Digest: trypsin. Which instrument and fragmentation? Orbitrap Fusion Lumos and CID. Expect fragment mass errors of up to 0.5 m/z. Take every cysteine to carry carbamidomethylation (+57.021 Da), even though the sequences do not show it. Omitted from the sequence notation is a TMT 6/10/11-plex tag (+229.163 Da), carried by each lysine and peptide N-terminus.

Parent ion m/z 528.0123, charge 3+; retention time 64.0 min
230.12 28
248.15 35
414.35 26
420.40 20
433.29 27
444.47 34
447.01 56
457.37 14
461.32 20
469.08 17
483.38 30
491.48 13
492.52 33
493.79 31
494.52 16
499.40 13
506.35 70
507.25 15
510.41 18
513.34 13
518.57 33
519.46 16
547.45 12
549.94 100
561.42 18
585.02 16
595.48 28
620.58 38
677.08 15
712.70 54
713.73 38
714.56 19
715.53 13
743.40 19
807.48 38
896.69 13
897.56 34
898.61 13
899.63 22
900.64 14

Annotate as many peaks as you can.
433.29 is y2; 743.40 is y5; 899.63 is y6; 585.02 is y9 2+; 620.58 is y10 2+; 414.35 is b2; 420.40 is b6 2+; 469.08 is b7 2+; 499.40 is a3; 900.64 is y6 13C

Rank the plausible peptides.
1. IAIVGRPNVGK (good, 95%)

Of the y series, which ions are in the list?
y2, y5, y6, y9 and y10.

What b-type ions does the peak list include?
b2, b6 and b7.

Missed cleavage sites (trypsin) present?
No missed cleavages.